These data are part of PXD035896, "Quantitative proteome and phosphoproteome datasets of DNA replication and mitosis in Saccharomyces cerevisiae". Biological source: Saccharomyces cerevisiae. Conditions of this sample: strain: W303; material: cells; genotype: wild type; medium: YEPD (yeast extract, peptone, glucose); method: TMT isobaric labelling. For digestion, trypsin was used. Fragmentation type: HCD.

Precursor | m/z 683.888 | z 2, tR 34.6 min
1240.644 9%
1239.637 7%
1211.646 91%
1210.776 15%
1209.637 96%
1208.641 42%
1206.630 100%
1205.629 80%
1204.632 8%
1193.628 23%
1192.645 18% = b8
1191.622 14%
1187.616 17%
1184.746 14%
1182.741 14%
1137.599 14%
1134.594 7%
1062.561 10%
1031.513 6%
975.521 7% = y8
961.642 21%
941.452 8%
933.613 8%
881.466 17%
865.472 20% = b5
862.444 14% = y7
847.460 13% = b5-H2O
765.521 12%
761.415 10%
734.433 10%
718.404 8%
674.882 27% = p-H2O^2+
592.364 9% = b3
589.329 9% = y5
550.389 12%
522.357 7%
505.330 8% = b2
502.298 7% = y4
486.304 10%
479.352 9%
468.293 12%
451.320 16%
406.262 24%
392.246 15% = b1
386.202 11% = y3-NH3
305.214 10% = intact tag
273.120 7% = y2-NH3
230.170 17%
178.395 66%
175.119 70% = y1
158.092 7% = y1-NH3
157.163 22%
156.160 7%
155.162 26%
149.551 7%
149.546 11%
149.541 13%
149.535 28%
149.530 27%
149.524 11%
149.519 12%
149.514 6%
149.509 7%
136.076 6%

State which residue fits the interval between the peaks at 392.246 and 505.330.
The gap amounts to 113.084; the matching residue is leucine or isoleucine (L/I) at residue mass 113.084.

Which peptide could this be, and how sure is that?
1. (tmtpro)-SISWSVIDR, probability 0.99

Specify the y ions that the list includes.
y1, y4, y5, y7 and y8.